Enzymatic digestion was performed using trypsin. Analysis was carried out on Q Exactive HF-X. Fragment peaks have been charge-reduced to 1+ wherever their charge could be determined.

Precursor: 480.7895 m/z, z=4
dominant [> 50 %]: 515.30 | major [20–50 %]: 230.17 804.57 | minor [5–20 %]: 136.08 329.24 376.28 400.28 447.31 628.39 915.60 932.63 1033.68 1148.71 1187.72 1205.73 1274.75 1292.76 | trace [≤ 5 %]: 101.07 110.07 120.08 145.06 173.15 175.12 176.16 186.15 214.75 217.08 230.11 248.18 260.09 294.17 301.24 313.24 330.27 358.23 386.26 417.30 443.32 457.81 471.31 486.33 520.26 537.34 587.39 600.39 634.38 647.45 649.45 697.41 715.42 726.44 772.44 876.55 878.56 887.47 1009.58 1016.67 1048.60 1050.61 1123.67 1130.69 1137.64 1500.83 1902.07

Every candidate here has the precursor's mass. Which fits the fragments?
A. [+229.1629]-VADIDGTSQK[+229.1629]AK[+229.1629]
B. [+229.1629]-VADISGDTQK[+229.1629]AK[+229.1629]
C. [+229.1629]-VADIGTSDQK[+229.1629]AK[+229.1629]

It is B, [+229.1629]-VADISGDTQK[+229.1629]AK[+229.1629]. The b and y ion matches total 9 for A, 15 for B and 9 for C.

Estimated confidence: firm
Matched peaks: 376.28 (y1) | 447.31 (y2) | 804.57 (y3) | 932.63 (y4) | 1033.68 (y5) | 1148.71 (y6) | 1205.73 (y7) | 1292.76 (y8) | 329.24 (b1) | 400.28 (b2) | 515.30 (b3) | 628.39 (b4) | 715.42 (b5) | 772.44 (b6) | 887.47 (b7) | 915.60 (y4-NH3) | 1130.69 (y6-H2O) | 1187.72 (y7-H2O) | 1274.75 (y8-H2O) | 697.41 (b5-H2O) | 301.24 (a1) | 600.39 (a4) | 145.06 (internal SG) | 217.08 (internal DT) | 230.11 (internal TQ) | 260.09 (internal SGD) | 486.33 (internal QK[+229.1629]) | 101.07 (immonium Q) | 230.17 (intact tag)